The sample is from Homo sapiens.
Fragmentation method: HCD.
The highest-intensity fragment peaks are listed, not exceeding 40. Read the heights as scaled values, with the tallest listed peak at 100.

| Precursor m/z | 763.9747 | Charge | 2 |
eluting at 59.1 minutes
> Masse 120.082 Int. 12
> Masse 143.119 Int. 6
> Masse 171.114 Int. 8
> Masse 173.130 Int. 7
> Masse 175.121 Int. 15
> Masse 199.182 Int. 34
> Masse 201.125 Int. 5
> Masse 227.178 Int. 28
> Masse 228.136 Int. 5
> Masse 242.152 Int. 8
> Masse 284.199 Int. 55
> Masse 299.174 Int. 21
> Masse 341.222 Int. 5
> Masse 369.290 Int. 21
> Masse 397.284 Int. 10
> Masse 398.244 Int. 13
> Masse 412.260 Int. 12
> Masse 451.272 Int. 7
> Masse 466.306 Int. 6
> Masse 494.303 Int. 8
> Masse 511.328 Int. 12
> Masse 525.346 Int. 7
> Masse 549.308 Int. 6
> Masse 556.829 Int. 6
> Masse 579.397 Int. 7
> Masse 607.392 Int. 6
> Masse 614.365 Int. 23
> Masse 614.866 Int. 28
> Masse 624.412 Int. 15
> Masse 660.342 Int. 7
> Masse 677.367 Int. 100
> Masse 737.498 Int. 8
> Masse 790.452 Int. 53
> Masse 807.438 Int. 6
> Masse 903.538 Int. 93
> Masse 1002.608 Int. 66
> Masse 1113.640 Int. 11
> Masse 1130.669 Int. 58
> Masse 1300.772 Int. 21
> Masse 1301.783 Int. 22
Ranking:
  LLGLQVLLPEYLR	near certain
Modified residues: none
Chemical formula: C73H123N17O18
Matched intensity: 86%
Bond coverage: 9 of 12
Protein match: BMP/retinoic acid-inducible neural-specific protein 2 (BRINP2, Q9C0B6)
Location: 257-269
Species: Homo sapiens
Residues the ladder does not order: P9-E10, Y11-L12
Peak assignments:
| m/z | ion |
|---|---|
| 175.121 | y1 |
| 451.272 | y3 |
| 677.367 | y5 |
| 790.452 | y6 |
| 903.538 | y7 |
| 1002.608 | y8 |
| 1130.669 | y9 |
| 1300.772 | y11 |
| 227.178 | b2 |
| 284.199 | b3 |
| 397.284 | b4 |
| 525.346 | b5 |
| 624.412 | b6 |
| 737.498 | b7 |
| 660.342 | y5-NH3 |
| 1113.640 | y9-NH3 |
| 556.829 | y9-H2O++ |
| 607.392 | b6-NH3 |
| 199.182 | a2 |
| 369.290 | a4 |
| 143.119 | int(LG-CO) |
| 171.114 | int(LG) |
| 228.136 | int(QV) |
| 242.152 | int(LQ) |
| 299.174 | int(GLQ) |
| 341.222 | int(LQV) |
| 398.244 | int(GLQV) |
| 412.260 | int(LGLQ) |
| 1301.783 | y11 M+1 |